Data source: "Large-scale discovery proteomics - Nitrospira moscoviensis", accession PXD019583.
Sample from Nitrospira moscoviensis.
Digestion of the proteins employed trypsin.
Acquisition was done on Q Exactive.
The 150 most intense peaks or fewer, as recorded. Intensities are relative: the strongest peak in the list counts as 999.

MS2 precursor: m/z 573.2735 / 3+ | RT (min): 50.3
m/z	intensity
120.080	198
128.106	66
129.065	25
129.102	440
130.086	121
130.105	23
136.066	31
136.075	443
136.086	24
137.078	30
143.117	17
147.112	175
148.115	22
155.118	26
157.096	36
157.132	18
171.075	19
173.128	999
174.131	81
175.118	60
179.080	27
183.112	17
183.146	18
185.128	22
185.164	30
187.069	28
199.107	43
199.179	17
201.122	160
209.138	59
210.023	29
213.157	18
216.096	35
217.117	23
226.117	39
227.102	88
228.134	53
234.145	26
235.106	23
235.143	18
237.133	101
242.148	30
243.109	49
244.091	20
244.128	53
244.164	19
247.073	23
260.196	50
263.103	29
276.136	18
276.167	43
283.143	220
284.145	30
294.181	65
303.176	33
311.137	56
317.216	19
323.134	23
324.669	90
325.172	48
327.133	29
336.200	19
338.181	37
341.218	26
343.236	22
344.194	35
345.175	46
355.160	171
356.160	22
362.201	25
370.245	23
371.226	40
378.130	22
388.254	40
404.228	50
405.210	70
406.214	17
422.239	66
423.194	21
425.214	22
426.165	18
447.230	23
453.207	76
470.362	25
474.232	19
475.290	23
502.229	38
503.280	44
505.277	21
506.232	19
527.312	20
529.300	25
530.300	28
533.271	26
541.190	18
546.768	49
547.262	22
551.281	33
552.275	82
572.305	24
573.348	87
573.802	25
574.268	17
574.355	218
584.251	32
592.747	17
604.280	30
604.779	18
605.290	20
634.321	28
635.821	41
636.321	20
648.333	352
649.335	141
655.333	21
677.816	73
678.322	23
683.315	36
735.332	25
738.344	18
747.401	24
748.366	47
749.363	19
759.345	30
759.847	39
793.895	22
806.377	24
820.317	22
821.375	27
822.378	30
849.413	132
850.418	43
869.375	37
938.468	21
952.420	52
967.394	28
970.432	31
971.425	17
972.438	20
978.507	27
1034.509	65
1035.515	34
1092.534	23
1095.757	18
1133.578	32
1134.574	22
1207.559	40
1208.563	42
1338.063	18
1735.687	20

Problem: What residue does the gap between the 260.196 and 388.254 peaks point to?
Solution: Gap of 128.058 observed, consistent with residue mass 128.059 for glutamine (Q).

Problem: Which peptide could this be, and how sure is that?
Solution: TVYFDDKTNMDQLK (prob. 99%)

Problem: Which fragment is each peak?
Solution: y1 (147.112), y2 (260.196), y3 (388.254), y4 (503.280), y5 (634.321), y6 (748.366), y7 (849.413), y7^2+ (425.214), y9 (1092.534), y9^2+ (546.768), y10 (1207.559), y10^2+ (604.280), y11^2+ (677.816), y12^2+ (759.345), b2 (201.122), y1-18 (129.102), y1-17 (130.086), y3-18 (370.245), y3-17 (371.226), b2-18 (183.112), a2 (173.128), int TN (216.096), int FD-28 (235.106), int QL (242.148), int DQ (244.091), int DK (244.128), int MD (247.073), int FD (263.103), int YF-28 (283.143), int YF (311.137), int KTN (344.194), int DKT (345.175), int FDD (378.130), int YFD (426.165), int YFDD (541.190), imm. F (120.080), imm. Y (136.075), y1-18 13C (130.105), imm. Y 13C (137.078), y1 13C (148.115), a2 13C (174.131), int YF-28 13C (284.145), y10^2+ 13C (604.779), y11^2+ 13C (678.322), y6 13C (749.363), y12^2+ 13C (759.847), y7 13C (850.418), y10 13C (1208.563)

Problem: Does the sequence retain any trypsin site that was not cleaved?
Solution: Yes, 1: after K7.

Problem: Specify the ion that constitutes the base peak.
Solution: m/z 173.128 is due to a2, that is, the first 2 residues (TV), charge 1+, minus CO.

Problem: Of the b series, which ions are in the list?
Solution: b2.